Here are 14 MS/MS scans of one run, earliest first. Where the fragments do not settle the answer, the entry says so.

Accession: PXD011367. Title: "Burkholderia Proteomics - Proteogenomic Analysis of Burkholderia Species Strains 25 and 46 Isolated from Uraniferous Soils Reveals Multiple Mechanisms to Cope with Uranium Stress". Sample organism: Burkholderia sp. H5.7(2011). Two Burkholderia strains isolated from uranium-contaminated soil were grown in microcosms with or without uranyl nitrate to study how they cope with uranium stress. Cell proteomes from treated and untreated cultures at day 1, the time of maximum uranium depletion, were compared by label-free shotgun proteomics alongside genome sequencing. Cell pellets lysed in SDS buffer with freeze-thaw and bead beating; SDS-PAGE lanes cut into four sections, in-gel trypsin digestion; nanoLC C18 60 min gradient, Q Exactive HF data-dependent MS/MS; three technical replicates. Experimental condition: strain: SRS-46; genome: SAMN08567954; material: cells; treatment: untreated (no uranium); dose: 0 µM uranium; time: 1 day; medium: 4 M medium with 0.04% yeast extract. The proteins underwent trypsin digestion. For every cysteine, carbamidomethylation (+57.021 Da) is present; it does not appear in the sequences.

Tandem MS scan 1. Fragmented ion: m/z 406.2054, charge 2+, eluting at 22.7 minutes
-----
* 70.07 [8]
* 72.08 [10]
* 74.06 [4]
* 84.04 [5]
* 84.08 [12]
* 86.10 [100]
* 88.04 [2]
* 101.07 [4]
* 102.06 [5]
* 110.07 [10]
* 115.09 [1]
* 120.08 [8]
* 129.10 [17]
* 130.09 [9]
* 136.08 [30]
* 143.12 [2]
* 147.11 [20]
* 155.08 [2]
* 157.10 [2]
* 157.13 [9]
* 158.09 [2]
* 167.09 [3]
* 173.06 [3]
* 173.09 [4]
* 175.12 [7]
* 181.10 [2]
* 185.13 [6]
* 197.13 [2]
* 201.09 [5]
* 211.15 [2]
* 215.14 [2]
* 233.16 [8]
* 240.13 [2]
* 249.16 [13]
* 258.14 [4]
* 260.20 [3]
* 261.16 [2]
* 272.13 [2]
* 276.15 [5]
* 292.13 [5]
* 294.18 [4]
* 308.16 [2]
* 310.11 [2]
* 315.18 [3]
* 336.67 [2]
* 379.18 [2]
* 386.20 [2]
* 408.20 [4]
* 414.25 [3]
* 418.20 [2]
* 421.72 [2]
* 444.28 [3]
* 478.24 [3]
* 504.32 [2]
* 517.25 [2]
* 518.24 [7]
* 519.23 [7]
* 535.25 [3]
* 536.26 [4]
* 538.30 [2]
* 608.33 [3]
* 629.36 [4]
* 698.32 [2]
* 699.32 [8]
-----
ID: not identified

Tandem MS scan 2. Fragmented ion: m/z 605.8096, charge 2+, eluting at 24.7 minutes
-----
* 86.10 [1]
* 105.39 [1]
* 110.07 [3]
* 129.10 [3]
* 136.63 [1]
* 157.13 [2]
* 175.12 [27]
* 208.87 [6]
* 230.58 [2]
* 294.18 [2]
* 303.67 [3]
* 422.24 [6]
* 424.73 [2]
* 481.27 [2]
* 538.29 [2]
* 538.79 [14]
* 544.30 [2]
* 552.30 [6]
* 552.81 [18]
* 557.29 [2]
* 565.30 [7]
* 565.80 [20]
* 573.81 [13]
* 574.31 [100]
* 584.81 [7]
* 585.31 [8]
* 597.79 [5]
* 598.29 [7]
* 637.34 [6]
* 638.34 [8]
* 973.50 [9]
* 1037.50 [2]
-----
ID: unknown

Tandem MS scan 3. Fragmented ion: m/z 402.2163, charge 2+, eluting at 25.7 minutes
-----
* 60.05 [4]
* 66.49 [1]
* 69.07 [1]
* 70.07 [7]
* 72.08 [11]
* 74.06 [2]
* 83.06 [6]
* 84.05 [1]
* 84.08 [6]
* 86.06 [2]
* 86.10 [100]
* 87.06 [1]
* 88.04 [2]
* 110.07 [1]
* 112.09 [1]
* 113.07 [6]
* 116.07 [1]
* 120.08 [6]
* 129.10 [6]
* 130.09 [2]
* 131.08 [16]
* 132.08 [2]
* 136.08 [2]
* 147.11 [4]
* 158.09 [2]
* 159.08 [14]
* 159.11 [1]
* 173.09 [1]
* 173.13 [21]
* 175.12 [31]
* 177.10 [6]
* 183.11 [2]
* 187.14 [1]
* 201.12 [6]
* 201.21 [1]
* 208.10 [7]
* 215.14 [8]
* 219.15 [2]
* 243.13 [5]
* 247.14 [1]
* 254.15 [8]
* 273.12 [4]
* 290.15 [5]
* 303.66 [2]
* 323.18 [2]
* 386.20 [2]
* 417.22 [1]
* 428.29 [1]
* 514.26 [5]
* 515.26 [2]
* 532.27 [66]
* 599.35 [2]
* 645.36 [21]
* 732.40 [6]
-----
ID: ASIELDR
Est. probability: 85%
Formula: C33H58N10O13; Precursor mass error: -0.5 ppm; Bond coverage: 5 of 6; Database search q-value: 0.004; Order not shown by the fragments: E4-L5
Peak annotations: [(86.10, "Imm-L/I"), (532.27, "y(4)"), (175.12, "y(1)"), (645.36, "y(5)"), (173.13, "internal SI-28"), (131.08, "a(2)"), (159.08, "b(2)"), (215.14, "internal IE-28"), (254.15, "b(3)-18"), (201.12, "internal SI"), (732.40, "y(6)"), (514.26, "y(4)-18"), (243.13, "internal IE"), (290.15, "y(2)"), (273.12, "y(2)-17"), (60.05, "Imm-S"), (386.20, "y(3)-17"), (323.18, "y(5)^2"), (88.04, "Imm-D"), (158.09, "y(1)-17"), (183.11, "internal SI-18"), (84.05, "Imm-E-18"), (112.09, "Imm-R-17")]

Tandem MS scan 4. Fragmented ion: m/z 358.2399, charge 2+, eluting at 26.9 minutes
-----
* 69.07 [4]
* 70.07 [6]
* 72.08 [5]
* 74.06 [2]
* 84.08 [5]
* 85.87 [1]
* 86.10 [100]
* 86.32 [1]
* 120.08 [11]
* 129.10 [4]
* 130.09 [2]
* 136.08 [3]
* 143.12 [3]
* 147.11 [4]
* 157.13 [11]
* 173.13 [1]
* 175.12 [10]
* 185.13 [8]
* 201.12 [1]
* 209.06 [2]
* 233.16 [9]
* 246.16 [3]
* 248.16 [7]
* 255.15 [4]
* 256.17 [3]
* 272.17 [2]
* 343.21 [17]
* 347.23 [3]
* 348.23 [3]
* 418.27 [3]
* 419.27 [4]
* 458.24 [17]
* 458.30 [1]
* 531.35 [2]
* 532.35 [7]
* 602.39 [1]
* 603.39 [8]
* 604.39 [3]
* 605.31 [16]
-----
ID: IAIAVTK
Est. probability: 95%
Formula: C33H62N8O9; Precursor mass error: +1.8 ppm; Bond coverage: 6 of 6; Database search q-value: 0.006; Order not shown by the fragments: none
Peak annotations: [(86.10, "Imm-L/I"), (157.13, "a(2)"), (185.13, "b(2)"), (248.16, "y(2)"), (84.08, "Imm-K-17"), (72.08, "Imm-V"), (129.10, "y(1)-18"), (147.11, "y(1)"), (418.27, "y(4)"), (256.17, "internal AIA"), (347.23, "y(3)"), (531.35, "y(5)"), (74.06, "Imm-T"), (130.09, "y(1)-17"), (201.12, "y(4)-17^2"), (602.39, "y(6)")]

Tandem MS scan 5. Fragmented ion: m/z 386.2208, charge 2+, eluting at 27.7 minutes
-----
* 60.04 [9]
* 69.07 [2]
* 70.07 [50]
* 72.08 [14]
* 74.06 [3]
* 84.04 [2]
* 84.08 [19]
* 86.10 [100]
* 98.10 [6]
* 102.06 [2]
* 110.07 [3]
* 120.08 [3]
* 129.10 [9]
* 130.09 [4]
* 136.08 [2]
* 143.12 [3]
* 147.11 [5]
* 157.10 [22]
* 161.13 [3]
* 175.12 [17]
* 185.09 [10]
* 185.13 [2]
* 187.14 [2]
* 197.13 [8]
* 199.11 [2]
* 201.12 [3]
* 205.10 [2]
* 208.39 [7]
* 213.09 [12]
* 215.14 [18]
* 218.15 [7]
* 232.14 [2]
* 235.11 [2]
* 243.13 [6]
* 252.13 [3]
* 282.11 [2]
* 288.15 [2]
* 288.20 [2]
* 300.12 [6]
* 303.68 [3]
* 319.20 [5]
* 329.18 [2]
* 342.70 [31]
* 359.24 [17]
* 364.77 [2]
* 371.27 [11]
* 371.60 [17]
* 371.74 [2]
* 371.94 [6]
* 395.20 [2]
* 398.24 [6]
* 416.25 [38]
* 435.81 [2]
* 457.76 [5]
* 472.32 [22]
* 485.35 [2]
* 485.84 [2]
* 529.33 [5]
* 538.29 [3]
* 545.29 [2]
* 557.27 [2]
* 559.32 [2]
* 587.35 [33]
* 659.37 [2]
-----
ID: SPDLAIR
Est. probability: 90%
Formula: C33H58N10O11; Precursor mass error: -2.1 ppm; Bond coverage: 6 of 6; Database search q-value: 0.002; Order not shown by the fragments: none
Peak annotations: [(86.10, "Imm-L/I"), (70.07, "Imm-P"), (587.35, "y(5)"), (342.70, "y(6)^2"), (472.32, "y(4)"), (157.10, "a(2)"), (175.12, "y(1)"), (359.24, "y(3)"), (213.09, "internal PD"), (185.09, "b(2)"), (60.04, "a(1)"), (300.12, "b(3)"), (282.11, "b(3)-18"), (185.13, "internal LA"), (288.20, "y(2)")]

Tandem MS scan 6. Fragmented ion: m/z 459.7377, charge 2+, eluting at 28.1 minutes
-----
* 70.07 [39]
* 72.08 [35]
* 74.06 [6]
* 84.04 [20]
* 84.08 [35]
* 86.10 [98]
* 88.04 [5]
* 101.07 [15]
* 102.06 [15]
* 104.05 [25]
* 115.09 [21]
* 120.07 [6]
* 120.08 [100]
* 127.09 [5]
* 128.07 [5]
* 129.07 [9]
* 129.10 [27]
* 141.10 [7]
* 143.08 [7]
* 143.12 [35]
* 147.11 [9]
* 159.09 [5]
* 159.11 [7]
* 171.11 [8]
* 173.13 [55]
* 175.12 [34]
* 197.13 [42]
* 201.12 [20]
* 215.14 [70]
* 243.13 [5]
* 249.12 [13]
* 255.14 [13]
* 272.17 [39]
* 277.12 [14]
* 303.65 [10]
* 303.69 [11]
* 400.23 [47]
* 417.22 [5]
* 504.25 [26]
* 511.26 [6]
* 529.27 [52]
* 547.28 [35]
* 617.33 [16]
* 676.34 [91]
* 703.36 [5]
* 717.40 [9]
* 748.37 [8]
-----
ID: EIFEQPR
Est. probability: 90%
Formula: C41H63N11O13; Precursor mass error: +0.2 ppm; Bond coverage: 5 of 6; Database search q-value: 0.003; Order not shown by the fragments: E1-I2
Peak annotations: [(120.08, "Imm-F"), (86.10, "Imm-L/I"), (676.34, "y(5)"), (215.14, "a(2)"), (529.27, "y(4)"), (400.23, "y(3)"), (272.17, "y(2)"), (70.07, "Imm-P"), (175.12, "y(1)"), (84.04, "Imm-E-18"), (102.06, "a(1)"), (101.07, "Imm-Q"), (277.12, "internal FE"), (249.12, "internal FE-28"), (255.14, "y(2)-17"), (511.26, "y(4)-18"), (243.13, "b(2)")]

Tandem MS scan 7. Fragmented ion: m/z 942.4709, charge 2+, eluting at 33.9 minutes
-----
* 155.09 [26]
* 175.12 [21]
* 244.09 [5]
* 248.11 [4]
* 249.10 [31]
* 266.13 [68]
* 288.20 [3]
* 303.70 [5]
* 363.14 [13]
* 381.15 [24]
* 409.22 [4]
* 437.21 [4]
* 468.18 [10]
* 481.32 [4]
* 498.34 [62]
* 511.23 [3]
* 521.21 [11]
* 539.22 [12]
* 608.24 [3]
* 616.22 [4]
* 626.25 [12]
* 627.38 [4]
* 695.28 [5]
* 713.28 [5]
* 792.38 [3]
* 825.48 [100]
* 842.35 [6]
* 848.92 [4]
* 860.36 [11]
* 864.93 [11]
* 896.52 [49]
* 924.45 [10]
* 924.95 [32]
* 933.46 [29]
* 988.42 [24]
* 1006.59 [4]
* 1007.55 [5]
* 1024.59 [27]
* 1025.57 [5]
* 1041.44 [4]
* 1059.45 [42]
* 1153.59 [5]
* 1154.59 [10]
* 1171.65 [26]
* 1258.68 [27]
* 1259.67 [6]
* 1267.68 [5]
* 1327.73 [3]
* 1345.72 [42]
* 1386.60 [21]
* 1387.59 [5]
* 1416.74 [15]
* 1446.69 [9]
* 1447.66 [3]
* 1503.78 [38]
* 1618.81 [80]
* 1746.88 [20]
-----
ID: unknown

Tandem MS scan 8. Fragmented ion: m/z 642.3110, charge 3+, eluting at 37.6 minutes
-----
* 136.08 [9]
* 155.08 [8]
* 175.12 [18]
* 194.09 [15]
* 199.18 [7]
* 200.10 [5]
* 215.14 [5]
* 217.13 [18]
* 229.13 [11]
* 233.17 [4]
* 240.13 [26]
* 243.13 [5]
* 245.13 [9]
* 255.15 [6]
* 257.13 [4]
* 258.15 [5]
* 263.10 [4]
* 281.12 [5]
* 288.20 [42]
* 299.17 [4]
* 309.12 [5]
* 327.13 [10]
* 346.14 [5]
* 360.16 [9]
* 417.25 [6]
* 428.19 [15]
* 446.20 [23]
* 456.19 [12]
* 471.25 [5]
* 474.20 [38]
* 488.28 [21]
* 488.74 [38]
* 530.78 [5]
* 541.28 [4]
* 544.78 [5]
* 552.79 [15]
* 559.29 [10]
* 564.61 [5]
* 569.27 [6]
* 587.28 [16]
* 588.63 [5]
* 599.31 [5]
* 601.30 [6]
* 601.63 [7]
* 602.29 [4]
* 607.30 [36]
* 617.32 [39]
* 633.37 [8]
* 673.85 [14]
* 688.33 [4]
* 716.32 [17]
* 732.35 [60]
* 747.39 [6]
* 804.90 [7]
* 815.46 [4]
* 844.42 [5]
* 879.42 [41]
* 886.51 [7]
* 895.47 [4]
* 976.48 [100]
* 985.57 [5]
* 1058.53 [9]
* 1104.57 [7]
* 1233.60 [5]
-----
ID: unknown

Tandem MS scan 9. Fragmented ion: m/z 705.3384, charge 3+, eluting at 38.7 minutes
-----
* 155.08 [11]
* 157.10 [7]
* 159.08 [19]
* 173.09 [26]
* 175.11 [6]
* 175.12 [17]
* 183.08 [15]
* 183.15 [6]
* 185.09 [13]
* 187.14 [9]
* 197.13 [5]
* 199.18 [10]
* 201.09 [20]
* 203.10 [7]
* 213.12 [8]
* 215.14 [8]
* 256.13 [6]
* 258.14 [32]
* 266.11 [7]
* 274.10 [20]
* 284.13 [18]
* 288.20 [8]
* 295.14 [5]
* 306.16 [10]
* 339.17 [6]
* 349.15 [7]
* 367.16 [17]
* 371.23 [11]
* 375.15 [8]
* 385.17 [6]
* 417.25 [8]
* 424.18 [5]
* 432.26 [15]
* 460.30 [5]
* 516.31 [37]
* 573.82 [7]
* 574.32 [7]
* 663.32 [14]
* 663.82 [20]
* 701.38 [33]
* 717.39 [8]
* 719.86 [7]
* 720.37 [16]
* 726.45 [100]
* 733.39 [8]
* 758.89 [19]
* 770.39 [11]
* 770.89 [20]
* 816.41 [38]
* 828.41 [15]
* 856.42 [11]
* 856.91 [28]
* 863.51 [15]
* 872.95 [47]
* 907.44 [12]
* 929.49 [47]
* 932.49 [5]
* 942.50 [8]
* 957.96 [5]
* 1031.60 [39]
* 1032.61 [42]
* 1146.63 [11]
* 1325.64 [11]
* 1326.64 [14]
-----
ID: none found

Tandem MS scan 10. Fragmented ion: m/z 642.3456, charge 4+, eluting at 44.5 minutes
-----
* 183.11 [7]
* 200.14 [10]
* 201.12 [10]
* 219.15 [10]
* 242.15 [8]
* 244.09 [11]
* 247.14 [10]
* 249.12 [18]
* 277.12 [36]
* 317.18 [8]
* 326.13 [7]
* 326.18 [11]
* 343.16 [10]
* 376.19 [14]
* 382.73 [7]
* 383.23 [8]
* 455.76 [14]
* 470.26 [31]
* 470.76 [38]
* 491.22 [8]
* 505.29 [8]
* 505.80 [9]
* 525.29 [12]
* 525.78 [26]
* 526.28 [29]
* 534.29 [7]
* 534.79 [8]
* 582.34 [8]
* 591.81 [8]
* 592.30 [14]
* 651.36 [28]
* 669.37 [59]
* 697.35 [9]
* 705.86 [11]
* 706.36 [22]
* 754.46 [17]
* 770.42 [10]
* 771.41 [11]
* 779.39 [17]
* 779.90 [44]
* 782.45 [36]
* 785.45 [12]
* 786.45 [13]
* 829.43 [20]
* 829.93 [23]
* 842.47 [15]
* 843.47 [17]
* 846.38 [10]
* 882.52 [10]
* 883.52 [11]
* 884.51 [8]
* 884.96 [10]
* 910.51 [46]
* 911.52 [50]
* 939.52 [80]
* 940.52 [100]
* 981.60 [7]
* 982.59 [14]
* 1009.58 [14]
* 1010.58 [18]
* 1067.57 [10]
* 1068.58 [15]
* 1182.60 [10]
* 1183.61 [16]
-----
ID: unidentified

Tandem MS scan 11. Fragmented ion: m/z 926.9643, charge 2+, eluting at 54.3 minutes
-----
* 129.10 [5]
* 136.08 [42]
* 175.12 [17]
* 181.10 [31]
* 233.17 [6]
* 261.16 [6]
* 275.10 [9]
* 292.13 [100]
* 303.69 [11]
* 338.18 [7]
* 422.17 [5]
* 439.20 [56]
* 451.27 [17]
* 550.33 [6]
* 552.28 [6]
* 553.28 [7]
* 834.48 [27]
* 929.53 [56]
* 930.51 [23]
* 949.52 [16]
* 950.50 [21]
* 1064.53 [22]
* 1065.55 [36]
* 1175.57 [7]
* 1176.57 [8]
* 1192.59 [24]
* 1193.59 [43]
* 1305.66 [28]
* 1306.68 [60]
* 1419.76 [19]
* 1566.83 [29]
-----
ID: no reliable match

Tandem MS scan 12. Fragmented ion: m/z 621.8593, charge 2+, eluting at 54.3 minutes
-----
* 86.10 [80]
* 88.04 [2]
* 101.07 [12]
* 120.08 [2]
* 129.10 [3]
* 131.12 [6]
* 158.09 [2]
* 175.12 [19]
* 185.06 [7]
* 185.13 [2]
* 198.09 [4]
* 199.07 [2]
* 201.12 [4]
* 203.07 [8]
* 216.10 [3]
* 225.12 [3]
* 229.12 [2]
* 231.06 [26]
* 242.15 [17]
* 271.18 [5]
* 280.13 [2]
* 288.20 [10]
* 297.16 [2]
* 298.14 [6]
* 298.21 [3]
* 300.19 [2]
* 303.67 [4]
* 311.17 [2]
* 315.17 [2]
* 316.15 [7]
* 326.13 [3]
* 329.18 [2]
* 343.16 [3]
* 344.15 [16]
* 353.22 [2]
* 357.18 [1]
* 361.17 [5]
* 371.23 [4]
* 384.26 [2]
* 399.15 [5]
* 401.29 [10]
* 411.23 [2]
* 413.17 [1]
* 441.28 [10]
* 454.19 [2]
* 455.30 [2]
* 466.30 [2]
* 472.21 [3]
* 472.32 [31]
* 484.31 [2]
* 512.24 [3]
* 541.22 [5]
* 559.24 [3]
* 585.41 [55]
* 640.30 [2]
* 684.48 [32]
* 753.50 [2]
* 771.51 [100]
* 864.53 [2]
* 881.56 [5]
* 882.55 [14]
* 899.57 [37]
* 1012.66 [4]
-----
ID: unidentified

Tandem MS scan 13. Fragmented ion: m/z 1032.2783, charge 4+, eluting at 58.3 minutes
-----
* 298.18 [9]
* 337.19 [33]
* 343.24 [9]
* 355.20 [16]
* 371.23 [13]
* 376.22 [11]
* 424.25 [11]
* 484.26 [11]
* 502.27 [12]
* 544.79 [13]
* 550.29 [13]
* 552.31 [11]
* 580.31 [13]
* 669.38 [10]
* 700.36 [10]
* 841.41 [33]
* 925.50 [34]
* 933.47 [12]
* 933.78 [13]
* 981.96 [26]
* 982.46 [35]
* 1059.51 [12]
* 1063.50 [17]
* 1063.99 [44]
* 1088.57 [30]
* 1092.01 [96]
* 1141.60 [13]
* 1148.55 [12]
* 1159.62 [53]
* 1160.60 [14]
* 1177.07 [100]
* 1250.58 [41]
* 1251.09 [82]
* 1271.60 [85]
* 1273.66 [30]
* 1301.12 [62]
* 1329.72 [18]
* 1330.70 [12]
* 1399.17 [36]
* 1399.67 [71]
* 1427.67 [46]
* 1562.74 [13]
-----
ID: unknown

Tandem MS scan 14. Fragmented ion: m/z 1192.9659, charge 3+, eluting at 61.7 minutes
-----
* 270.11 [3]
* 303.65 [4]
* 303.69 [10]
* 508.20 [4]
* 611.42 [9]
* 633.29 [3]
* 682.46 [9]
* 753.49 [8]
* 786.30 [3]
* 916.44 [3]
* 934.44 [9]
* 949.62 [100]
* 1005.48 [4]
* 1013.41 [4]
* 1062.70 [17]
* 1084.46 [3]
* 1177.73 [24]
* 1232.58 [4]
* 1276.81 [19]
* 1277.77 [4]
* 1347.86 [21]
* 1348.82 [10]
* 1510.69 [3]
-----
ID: none found